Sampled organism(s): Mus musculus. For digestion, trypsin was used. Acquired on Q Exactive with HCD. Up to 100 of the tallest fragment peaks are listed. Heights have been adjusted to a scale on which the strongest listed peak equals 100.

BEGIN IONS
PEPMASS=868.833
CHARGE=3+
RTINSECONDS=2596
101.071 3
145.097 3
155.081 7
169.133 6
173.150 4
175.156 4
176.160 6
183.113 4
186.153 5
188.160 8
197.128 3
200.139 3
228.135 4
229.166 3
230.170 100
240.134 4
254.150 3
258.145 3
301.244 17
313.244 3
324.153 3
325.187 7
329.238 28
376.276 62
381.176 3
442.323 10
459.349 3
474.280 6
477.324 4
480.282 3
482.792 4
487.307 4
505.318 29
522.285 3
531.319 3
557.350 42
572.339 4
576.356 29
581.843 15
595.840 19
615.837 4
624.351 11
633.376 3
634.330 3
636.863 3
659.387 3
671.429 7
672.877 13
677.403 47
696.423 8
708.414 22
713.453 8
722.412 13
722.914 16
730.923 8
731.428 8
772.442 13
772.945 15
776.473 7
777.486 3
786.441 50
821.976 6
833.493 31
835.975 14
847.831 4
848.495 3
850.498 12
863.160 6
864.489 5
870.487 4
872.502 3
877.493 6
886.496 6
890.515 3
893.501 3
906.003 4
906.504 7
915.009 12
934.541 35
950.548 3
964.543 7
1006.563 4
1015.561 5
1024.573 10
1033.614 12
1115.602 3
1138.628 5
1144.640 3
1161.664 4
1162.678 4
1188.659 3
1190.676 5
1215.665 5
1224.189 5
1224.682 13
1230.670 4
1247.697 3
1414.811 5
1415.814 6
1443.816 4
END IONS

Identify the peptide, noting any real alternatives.
[+229.1629]-VLDRPGPPEGPVQVTGVTAEK[+229.1629]
Conf.: 99%

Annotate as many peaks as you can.
101.071 imm Q
155.081 internal-PG
169.133 internal-PV-CO
197.128 internal-PV
200.139 internal-VQ-CO
228.135 internal-VQ
230.170 whole tag
240.134 internal-VTG-H2O
254.150 internal-GPV
258.145 internal-VTG
301.244 a(1)
324.153 internal-PPE
325.187 internal-PVQ
329.238 b(1)
376.276 y(1)
381.176 internal-GPPE
442.323 b(2)
474.280 b(7)-NH3(2+)
482.792 b(7)(2+)
487.307 y(2)-H2O
505.318 y(2)
531.319 b(8)(2+)
557.350 b(3)
576.356 y(3)
595.840 b(9)(2+)
615.837 b(10)-NH3(2+)
624.351 b(10)(2+)
659.387 y(4)-H2O
672.877 b(11)(2+)
677.403 y(4)
696.423 b(4)-NH3
713.453 b(4)
722.412 b(12)(2+)
722.914 b(12)(2+) 13C
776.473 y(5)
786.441 b(13)(2+)
833.493 y(6)
835.975 b(14)(2+)
850.498 b(6)-NH3
863.160 prec-NH3(3+)
877.493 b(15)-H2O(2+)
886.496 b(15)(2+)
906.003 b(16)-H2O(2+)
906.504 b(16)-NH3(2+)
915.009 b(16)(2+)
934.541 y(7)
964.543 b(17)(2+)
1006.563 b(18)-NH3(2+)
1015.561 y(18)-H2O(2+)
1024.573 y(18)(2+)
1033.614 y(8)
1138.628 y(20)(2+)
1144.640 y(9)-NH3
1161.664 y(9)
1162.678 a(9)
1190.676 b(9)
1230.670 b(10)-NH3
1247.697 b(10)
1414.811 y(12)
1415.814 a(12)
1443.816 b(12)

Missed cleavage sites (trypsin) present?
No.

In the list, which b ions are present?
b1, b2, b3, b4, b7, b8, b9, b10, b11, b12, b13, b14, b15, b16 and b17.